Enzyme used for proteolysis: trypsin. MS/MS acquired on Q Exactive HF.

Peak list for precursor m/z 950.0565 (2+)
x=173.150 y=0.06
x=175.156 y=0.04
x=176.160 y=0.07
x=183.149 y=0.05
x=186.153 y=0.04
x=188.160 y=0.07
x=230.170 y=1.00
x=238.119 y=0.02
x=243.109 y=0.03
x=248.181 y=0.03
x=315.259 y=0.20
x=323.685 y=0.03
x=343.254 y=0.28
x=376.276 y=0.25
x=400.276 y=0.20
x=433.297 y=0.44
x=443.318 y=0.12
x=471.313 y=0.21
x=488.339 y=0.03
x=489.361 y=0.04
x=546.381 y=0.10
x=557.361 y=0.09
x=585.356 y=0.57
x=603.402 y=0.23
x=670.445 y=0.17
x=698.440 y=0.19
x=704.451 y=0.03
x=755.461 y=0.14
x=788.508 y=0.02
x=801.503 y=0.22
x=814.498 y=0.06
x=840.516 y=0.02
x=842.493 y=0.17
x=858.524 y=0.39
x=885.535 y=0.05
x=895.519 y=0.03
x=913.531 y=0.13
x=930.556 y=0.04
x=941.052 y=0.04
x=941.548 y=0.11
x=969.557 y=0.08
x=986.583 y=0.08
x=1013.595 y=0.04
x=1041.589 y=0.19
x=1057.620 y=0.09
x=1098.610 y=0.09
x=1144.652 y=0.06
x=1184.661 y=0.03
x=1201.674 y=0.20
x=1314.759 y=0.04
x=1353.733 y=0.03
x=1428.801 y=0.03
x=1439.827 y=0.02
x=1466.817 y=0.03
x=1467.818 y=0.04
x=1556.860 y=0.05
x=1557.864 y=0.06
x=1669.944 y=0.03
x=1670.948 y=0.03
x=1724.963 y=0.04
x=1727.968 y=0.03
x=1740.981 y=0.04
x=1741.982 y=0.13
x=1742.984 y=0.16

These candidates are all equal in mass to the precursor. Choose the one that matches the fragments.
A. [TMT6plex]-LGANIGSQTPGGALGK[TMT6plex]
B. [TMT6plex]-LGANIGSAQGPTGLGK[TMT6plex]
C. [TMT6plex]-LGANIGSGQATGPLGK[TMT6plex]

B ([TMT6plex]-LGANIGSAQGPTGLGK[TMT6plex]). For the b and y ions, the match counts are 18 for A, 26 for B and 20 for C.

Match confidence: very high, 99%
Peak assignments:
376.276  y1
433.297  y2
546.381  y3
603.402  y4
704.451  y5
801.503  y6
858.524  y7
986.583  y8
1057.620  y9
1144.652  y10
1201.674  y11
1314.759  y12
1428.801  y13
1556.860  y15
343.254  b1
400.276  b2
471.313  b3
585.356  b4
698.440  b5
755.461  b6
842.493  b7
913.531  b8
1041.589  b9
1098.610  b10
1353.733  b13
1466.817  b14
840.516  y7-H2O
969.557  y8-NH3
895.519  b8-H2O
315.259  a1
443.318  a3
557.361  a4
670.445  a5
814.498  a7
885.535  a8
1013.595  a9
941.052  prec-H2O++
941.548  prec-NH3++
243.109  int. GAN
230.170  cleaved tag
1467.818  b14 13C
1557.864  y15 13C